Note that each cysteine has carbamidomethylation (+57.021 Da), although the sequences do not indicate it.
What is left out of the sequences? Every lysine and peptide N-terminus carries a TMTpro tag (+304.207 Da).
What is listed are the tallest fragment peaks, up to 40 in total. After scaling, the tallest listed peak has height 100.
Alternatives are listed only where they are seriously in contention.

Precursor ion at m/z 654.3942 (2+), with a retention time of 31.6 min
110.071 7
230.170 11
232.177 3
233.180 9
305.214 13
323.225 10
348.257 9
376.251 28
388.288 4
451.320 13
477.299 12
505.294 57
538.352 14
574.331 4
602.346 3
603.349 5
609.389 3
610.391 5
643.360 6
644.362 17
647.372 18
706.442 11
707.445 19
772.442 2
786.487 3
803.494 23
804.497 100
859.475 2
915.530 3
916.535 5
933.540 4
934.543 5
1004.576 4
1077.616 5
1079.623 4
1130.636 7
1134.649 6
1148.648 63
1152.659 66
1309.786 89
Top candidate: AEPPASK
Reliability: 99%
Elemental formula: C46[13C]14H100N10[15N]4O17; Theoretical neutral mass: 1306.7742 Da; Matched intensity: 28%; Bonds covered: 6 of 6; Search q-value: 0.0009
Annotated peaks:
305.214 whole tag
348.257 a1+
376.251 b1+
451.320 y1+
477.299 a2+
505.294 b2+
538.352 y2+
602.346 b3+
609.389 y3+
706.442 y4+
803.494 y5+

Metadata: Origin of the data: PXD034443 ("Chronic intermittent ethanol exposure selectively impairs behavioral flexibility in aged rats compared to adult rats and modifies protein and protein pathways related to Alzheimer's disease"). Sample origin: Rattus norvegicus. Sample details: material: hippocampus; time: aged (70 weeks old at start); tmt mix: ethanol gavage and water gavage rats; fraction: 23. The proteins were cleaved with trypsin. The peptides were measured on Q Exactive HF.